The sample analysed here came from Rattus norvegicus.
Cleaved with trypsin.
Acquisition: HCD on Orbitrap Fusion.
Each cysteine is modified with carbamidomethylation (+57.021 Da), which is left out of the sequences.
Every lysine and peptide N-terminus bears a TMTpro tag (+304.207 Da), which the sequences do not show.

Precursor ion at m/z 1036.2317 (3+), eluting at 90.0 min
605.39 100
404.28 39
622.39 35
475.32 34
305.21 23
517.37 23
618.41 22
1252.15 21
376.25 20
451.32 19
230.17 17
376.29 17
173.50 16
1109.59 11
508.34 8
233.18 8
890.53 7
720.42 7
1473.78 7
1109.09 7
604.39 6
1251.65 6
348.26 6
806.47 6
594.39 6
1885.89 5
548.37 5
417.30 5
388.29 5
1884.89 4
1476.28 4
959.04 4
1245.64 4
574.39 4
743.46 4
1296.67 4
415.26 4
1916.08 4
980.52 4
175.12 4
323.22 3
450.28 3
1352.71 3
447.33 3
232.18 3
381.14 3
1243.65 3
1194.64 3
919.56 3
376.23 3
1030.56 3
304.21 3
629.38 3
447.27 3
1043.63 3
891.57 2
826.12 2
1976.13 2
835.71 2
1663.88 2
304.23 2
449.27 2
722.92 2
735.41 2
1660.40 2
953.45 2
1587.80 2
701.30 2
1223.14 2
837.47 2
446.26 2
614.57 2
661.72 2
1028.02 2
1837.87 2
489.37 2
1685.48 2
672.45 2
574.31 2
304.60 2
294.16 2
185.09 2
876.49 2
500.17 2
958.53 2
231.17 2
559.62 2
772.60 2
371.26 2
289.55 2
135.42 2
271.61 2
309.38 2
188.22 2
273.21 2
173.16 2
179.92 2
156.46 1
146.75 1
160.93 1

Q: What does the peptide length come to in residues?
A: It has 23 residues.

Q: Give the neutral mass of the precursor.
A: 3105.673 Da; that is (m/z − 1.00728) times 3.

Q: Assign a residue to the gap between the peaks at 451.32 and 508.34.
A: Delta = 57.02; match: glycine (G) (residue mass 57.02).

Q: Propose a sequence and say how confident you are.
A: VLTPTQVMNRPSSISWDGLDPGK
Match probability: 0.99

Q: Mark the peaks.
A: 451.32 y(1) | 508.34 y(2) | 605.39 y(3) | 720.42 y(4) | 890.53 y(6) | 404.28 b(1) | 517.37 b(2) | 618.41 b(3) | 1043.63 b(7) | 722.92 b(10)++ | 958.53 b(15)++ | 1109.09 b(17)++ | 1251.65 b(20)++ | 376.29 a(1) | 489.37 a(2) | 1030.56 prec-NH3+++ | 185.09 int(PS) | 305.21 intact tag | 1109.59 b(17)++ iso1

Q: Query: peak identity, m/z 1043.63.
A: Peak at m/z 1043.63, assigned b(7): the first 7 residues (VLTPTQV), charge 1+.

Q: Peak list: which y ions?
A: y1, y2, y3, y4 and y6.

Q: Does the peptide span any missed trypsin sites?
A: Zero missed sites.

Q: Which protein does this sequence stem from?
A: Phosphatidylethanolamine-binding protein 1 (Pebp1, P31044), residues 40 to 62.